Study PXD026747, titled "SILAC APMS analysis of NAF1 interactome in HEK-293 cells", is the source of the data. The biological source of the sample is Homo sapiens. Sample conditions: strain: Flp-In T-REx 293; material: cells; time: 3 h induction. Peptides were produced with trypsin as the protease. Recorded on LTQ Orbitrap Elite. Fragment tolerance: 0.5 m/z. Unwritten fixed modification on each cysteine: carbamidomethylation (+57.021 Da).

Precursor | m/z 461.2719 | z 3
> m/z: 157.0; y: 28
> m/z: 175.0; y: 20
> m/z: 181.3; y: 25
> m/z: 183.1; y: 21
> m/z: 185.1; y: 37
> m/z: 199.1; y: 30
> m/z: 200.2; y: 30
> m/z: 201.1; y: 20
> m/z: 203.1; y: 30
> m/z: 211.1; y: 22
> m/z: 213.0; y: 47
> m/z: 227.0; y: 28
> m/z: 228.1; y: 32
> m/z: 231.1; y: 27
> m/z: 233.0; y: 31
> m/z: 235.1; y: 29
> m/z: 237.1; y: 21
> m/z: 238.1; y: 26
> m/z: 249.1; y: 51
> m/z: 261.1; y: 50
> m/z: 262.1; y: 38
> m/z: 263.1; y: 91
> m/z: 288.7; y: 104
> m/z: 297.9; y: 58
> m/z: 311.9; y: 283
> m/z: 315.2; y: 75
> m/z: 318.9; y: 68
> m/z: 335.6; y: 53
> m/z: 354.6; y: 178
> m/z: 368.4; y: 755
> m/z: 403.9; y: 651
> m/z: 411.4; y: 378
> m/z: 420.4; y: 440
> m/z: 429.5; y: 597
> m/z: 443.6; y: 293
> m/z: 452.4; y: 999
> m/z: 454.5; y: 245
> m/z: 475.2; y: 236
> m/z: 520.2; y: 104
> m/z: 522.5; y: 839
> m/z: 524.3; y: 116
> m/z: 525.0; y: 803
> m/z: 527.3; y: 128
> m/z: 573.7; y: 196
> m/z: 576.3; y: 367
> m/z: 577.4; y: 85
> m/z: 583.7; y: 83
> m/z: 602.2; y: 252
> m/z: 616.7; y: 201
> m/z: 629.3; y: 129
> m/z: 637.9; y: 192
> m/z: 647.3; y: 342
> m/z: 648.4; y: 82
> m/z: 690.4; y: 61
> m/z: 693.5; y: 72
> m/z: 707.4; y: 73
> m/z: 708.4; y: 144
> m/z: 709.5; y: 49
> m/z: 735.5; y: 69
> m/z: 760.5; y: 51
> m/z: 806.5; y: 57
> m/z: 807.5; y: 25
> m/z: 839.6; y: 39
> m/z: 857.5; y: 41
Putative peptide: K(+4)HGVVPLATYMR(+6)
Confidence: 0.99
Elemental formula: C56[13C]6H98[2H]4N18O15S
Calculated monoisotopic mass: 1380.7945 Da
Share of listed intensity explained: 41%
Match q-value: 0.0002
Protein match: Large ribosomal subunit protein eL21 (RPL21, P46778)
Protein's organism: Homo sapiens
Precursor neutral mass: 1380.794 Da
Assignments:
m/z 181.3: y1
m/z 475.2: y3
m/z 576.3: y4
m/z 288.7: y4^2
m/z 647.3: y5
m/z 760.5: y6
m/z 857.5: y7
m/z 429.5: y7^2
m/z 263.1: b5^2
m/z 735.5: b7
m/z 368.4: b7^2
m/z 806.5: b8
m/z 403.9: b8^2
m/z 454.5: b9^2
m/z 629.3: y5-H2O
m/z 311.9: b6^2 or y2
m/z 527.3: b10-NH3^2 or b10-H2O^2
m/z 577.4: y4 M+1
m/z 648.4: y5 M+1
m/z 807.5: b8 M+1